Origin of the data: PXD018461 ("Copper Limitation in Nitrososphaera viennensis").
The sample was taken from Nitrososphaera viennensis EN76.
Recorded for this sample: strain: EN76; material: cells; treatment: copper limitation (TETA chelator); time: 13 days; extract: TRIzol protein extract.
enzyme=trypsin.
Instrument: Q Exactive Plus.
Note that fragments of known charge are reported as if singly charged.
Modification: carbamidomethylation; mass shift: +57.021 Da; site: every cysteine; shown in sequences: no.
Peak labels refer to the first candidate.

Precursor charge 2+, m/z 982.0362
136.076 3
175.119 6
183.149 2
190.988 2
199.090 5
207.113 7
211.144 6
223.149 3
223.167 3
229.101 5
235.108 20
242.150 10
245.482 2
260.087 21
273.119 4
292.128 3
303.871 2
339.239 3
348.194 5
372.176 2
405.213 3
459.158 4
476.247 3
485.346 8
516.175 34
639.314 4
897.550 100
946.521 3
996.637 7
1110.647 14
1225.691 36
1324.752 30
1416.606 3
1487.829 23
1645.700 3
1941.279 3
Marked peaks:
- y1, 175.119
- y8, 897.550
- y9, 996.637
- y10, 1110.647
- y11, 1225.691
- y12, 1324.752
- y13, 1487.829
- b2, 235.108
- b3, 348.194
- b4, 476.247
- b5, 639.314
- a2, 207.113
- internal PL-CO, 183.149
- internal PL, 211.144
- internal IQ, 242.150
- internal QY, 292.128
- internal IQY, 405.213
- Imm-Y, 136.076
ID: SFIQYVDNVPLANLTLR
Chance of being right: 0.99
PTMs: none
Molecular formula: C90H143N23O26
Theoretical neutral mass: 1962.0575 Da
Mass error: +0.2 ppm
Explained intensity: 72%
Bond coverage: 9 of 16
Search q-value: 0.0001
Source protein: Piwi domain-containing protein (NVIE_009060, A0A060HNJ0)
Residues: 339-355
Protein's organism: Nitrososphaera viennensis
Neutral mass: 1962.058 Da
Order taken from the database: S1-F2, P10-L16